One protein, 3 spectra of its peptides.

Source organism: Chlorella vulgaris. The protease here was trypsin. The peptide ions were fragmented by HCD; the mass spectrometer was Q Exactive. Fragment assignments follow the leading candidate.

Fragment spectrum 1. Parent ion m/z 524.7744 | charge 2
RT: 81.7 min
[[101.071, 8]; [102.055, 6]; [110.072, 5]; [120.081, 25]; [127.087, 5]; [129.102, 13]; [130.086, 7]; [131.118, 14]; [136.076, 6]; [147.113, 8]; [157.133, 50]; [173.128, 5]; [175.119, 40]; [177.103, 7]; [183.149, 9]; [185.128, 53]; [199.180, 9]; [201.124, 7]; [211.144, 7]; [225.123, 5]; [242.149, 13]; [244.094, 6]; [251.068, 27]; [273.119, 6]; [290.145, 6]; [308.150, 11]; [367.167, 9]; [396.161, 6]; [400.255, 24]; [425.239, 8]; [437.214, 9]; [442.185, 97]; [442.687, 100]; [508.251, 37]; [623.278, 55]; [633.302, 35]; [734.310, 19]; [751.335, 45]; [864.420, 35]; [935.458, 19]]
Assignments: 175.12 y1, 290.15 y2, 437.21 y3, 508.25 y4, 623.28 y5, 751.34 y6, 864.42 y7, 935.46 y8, 185.13 b2, 273.12 y2-17, 734.31 y6-17, 367.17 y6-18^2, 157.13 a2, 242.15 LQ internal, 244.09 QD internal, 101.07 imm(Q), 120.08 imm(F)
Interpretation: LALQDAFDR (99%)

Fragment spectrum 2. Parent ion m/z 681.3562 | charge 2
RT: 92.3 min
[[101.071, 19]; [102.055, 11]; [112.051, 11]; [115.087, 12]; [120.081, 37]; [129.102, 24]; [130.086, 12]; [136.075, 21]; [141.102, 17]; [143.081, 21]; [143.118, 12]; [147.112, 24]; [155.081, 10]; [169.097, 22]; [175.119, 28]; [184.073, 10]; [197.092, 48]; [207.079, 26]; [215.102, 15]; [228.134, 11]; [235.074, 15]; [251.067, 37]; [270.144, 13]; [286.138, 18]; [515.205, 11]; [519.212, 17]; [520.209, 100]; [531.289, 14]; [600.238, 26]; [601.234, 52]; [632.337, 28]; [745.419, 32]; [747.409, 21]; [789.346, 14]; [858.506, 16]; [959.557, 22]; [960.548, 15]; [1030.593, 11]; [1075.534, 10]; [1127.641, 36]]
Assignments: 175.12 y1, 531.29 y4, 632.34 y5, 745.42 y6, 858.51 y7, 959.56 y8, 1030.59 y9, 1127.64 y10, 235.07 b2, 207.08 a2, 270.14 PAT internal, 102.06 imm(E)
Interpretation: M[+15.9949]SPATLLTELNR (99%)

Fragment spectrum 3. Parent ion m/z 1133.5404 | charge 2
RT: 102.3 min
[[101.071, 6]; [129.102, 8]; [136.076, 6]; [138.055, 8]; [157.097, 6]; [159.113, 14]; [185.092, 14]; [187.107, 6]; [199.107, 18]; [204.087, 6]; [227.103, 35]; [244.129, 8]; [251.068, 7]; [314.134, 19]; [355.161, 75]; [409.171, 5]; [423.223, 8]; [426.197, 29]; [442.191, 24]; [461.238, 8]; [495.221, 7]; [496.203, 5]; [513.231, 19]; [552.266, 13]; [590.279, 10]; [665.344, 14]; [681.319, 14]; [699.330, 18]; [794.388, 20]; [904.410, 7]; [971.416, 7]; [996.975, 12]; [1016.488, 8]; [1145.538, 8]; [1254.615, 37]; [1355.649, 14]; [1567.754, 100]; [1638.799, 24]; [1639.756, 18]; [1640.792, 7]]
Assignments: 423.22 y3, 552.27 y4, 665.34 y5, 794.39 y6, 1254.62 y10, 1355.65 y11, 1567.75 y13, 1638.80 y14, 996.98 y17^2, 187.11 b2, 699.33 b7, 129.10 y1-18, 681.32 b7-18, 159.11 a2, 157.10 SP-28 internal, 185.09 SP internal, 199.11 TP internal, 227.10 PE internal, 314.13 SPE internal, 355.16 PEQ internal, 426.20 PEQA internal, 442.19 SPEQ internal, 461.24 PTYV internal, 590.28 PTYVE internal, 101.07 imm(Q), 136.08 imm(Y)
Interpretation: SVSPEQAPDTPTYVEIEFEK (99%)

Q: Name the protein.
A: argininosuccinate synthase (D9Q98_007707, A0A9D4YTS3).

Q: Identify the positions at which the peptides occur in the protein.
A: SVSPEQAPDTPTYVEIEFEK (249-268), MSPATLLTELNR (279-290), LALQDAFDR (366-374).

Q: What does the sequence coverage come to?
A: They account for 41 of the protein's 450 residues (9%).